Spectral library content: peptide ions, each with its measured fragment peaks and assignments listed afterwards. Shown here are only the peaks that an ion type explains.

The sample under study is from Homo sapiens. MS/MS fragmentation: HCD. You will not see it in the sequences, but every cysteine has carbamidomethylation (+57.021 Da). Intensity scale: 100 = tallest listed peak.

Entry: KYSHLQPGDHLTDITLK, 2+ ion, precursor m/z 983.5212
110.071:20 = Imm-H
129.102:18 = y1-H2O+
147.113:15 = y1+
225.097:21 = int SH
260.196:18 = y2+
338.181:19 = int SHL
361.243:31 = y3+
466.238:19 = int SHLQ
474.327:37 = y4+
516.255:27 = b4+
601.342:13 = a5+
629.341:38 = b5+
739.382:15 = b6-H2O+
740.372:23 = b6-NH3+
746.863:25 = b13++
757.398:76 = b6+
837.943:17 = y15++
844.919:32 = b15-H2O++
853.929:22 = b15++
901.463:16 = b16-H2O++
901.965:21 = b16-NH3++
910.461:18 = b16++
910.970:22 = y16-NH3++
940.547:36 = y8+
974.518:15 = p-H2O++
975.019:37 = p-NH3++
1026.492:25 = b9+
1209.643:100 = y11+
1319.688:12 = y12-H2O+
1320.667:26 = y12-NH3+
1450.783:14 = y13+
P(correct): 99%

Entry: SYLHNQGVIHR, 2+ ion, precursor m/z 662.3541
110.072:60 = Imm-H
136.076:60 = Imm-Y
175.120:59 = y1+
223.108:30 = a2+
223.157:9 = int LH-CO
251.103:44 = b2+
251.151:15 = int LH
312.179:14 = y2+
473.252:12 = a4+
480.761:100 = y8++
501.246:13 = b4+
537.305:41 = y9++
581.355:33 = y5+
653.836:28 = p-NH3++
709.409:32 = y6+
823.463:95 = y7+
960.514:41 = y8+
P(correct): 99%

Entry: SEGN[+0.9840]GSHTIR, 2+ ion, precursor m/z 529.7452
175.118:21 = y1+
189.086:76 = a2+
217.081:46 = b2+
288.202:11 = y2+
389.246:11 = y3+
393.196:18 = y7++
412.703:12 = y8-H2O++
421.707:43 = y8++
477.224:16 = y9-H2O++
520.744:25 = p-H2O++
613.340:12 = y5+
670.357:30 = y6+
785.388:25 = y7+
824.400:12 = y8-H2O+
842.407:100 = y8+
P(correct): 99%

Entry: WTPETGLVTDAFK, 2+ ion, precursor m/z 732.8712
120.081:69 = Imm-F
129.102:45 = y1-H2O+
130.086:19 = y1-NH3+
147.112:36 = y1+
159.091:50 = Imm-W
199.107:87 = int TP
227.102:100 = int PE
260.138:36 = a2+
272.158:15 = int TGL
288.134:32 = b2+
294.181:22 = y2+
328.149:28 = int TPE
365.219:23 = y3+
480.245:21 = y4+
498.254:18 = int PETGL
580.303:35 = y11-H2O++
581.292:57 = y5+
589.307:71 = y11++
597.324:14 = int PETGLV
680.360:49 = y6+
793.441:12 = y7+
850.464:47 = y8+
951.513:95 = y9+
1080.553:34 = y10+
1177.607:88 = y11+
P(correct): 99%

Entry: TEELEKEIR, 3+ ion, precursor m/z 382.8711
158.092:8 = y1-NH3+
175.118:37 = y1+
203.102:77 = a2+
213.085:17 = b2-H2O+
215.138:46 = int EL-CO
225.122:9 = int EL-H2O
231.097:46 = b2+
241.081:16 = int EE-H2O
243.134:18 = int EL
259.091:18 = int EE
264.660:10 = y4-NH3++
273.173:9 = y4++
288.202:100 = y2+
328.688:27 = y5-H2O++
337.693:10 = y5++
394.236:43 = y6++
417.244:78 = y3+
449.752:97 = y7-H2O++
458.756:41 = y7++
514.273:80 = y8-H2O++
523.278:61 = y8++
545.339:81 = y4+
656.369:15 = y5-H2O+
674.380:79 = y5+
787.466:31 = y6+
P(correct): 99%